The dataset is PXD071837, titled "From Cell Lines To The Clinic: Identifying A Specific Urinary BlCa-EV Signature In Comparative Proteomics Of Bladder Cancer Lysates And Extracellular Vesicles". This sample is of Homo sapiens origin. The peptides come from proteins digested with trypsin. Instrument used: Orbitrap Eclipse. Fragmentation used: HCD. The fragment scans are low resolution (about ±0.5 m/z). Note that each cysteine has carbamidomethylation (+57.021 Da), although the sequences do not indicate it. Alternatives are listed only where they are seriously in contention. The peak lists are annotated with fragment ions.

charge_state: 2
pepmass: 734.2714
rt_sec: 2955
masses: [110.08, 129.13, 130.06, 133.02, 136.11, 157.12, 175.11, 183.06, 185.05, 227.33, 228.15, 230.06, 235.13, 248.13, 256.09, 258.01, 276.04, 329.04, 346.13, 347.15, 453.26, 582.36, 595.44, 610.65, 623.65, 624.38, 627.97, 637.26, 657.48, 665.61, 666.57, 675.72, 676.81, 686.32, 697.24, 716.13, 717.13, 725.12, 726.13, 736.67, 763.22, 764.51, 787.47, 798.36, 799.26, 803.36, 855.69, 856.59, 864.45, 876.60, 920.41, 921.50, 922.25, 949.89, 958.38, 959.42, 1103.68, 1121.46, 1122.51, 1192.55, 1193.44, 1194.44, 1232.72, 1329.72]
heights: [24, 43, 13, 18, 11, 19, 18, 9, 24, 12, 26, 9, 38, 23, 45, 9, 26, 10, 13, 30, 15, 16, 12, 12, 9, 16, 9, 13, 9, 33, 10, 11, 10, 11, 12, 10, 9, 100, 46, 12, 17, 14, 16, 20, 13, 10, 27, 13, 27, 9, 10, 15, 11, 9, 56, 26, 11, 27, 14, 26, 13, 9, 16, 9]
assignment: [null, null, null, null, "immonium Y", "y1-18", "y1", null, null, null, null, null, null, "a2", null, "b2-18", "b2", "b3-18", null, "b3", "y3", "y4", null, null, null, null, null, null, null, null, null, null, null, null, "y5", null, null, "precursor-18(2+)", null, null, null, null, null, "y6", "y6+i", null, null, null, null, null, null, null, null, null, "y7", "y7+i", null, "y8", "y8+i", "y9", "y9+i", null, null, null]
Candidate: DCAYCTDEMFR (prob. 99%)
Elemental formula: C59H86N16O22S3 | Bond coverage: 8 of 10 | Neutral mass: 1466.528 Da